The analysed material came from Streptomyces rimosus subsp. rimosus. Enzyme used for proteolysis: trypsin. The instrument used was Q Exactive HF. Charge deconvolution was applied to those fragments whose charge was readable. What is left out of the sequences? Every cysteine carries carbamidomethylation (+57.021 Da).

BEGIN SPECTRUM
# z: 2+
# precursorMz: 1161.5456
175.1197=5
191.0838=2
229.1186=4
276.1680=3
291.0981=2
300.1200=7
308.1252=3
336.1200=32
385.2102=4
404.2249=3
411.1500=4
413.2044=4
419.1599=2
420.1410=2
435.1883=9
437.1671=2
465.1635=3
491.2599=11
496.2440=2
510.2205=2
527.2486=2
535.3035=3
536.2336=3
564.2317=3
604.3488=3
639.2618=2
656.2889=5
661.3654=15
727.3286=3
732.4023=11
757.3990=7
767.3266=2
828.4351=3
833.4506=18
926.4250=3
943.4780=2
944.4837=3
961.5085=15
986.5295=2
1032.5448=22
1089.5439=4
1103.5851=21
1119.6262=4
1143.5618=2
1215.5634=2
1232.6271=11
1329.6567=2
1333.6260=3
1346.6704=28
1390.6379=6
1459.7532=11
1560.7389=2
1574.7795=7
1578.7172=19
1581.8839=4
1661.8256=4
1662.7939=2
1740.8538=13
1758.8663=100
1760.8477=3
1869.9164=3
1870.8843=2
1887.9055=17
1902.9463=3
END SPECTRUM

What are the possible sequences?
DGYVEPSDINEAAQTAGLSQTR
Match probability: 0.99

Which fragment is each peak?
[(175.12, "y1"), (229.12, "internal VE"), (276.17, "y2"), (300.12, "internal PSD"), (308.13, "a3"), (336.12, "b3"), (404.22, "y3"), (413.20, "internal VEPS"), (435.19, "b4"), (491.26, "y4"), (527.25, "internal PSDIN"), (536.23, "a5"), (564.23, "b5"), (604.35, "y5"), (656.29, "internal PSDINE"), (661.37, "y6"), (732.40, "y7"), (833.45, "y8"), (944.48, "y9-NH3"), (961.51, "y9"), (1032.54, "y10"), (1103.59, "y11"), (1232.63, "y12"), (1346.67, "y13"), (1459.75, "y14"), (1574.78, "y15"), (1661.83, "y16"), (1740.85, "y17-H2O"), (1758.87, "y17"), (1870.88, "y18-NH3"), (1887.91, "y18")]